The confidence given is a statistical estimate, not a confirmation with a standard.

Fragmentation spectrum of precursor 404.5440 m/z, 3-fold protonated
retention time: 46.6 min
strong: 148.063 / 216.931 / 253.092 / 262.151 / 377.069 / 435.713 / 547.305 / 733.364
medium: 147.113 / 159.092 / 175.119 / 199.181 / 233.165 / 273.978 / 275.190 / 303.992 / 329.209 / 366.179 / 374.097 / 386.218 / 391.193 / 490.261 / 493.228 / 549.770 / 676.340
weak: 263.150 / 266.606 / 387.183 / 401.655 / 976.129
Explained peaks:
- imm(W), 159.092
- y1, 175.119
- a2, 199.181
- DH internal, 253.092
- y2, 262.151
- LDH internal, 366.179
- y3, 391.193
- y7^2, 435.713
- y4, 490.261
- y8^2, 493.228
- y9^2, 549.770
- y5, 676.340
- y6, 733.364
Candidate: LLDHGWVESR
P(correct): 99%
Modified residues: none
Elemental formula: C54H82N16O16
Monoisotopic mass: 1210.6095 Da
Precursor mass error: +0.6 ppm
Cleavages seen: 9 of 9
Observed mass: 1210.610 Da
Order not fixed by the main ion series: none

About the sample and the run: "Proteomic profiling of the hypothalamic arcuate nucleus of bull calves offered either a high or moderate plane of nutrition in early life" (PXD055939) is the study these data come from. Species sampled: Bos taurus. Experimental condition: material: hypothalamic arcuate nucleus. The sample was digested using trypsin. Recorded with HCD fragmentation (instrument: Q Exactive HF).